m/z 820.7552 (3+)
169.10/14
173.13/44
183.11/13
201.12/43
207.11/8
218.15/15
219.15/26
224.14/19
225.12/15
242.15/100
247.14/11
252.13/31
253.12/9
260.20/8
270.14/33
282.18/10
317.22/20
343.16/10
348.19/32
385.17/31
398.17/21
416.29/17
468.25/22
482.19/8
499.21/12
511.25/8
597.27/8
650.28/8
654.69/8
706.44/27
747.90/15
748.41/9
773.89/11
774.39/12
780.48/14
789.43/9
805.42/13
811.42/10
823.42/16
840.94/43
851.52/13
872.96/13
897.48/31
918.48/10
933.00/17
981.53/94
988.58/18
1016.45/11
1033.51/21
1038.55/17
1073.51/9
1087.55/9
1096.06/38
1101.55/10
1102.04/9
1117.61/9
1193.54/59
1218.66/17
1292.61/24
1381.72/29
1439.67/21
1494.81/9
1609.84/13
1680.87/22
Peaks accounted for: a2+ at 242.15, y18++ at 981.53, y15++ at 840.94, y2-NH3+ at 201.12, y20++ at 1096.06, b2+ at 270.14, y16++ at 897.48, b2-H2O+ at 252.13, b3+ at 385.17, y12+ at 1381.72, y15+ at 1680.87, internal PAIAD at 468.25, internal DNPA at 398.17, y3+ at 317.22, y4+ at 416.29, y11+ at 1218.66, y19++ at 1038.55, y17++ at 933.00, y2+ at 218.15, internal PA at 169.10, y7+ at 780.48, y14++ at 805.42, y8+ at 851.52, y14+ at 1609.84, b4+ at 499.21, internal PAI at 282.18, internal IDN at 343.16, y20-NH3++ at 1087.55, y10+ at 1117.61, y13+ at 1494.81, b2-NH3+ at 253.12, b4-NH3+ at 482.19, b6-NH3+ at 650.28
Best candidate: [+42.0106]-NIDNPAIADIYTEHAHQVVVAK
Posterior probability: 0.45
Precursor neutral mass: 2459.244 Da

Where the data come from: Organism(s): Mus musculus. Sample details: strain: C57BL/6; material: jejunum enterocytes. The enzyme used for digestion was trypsin. Fragmentation by HCD.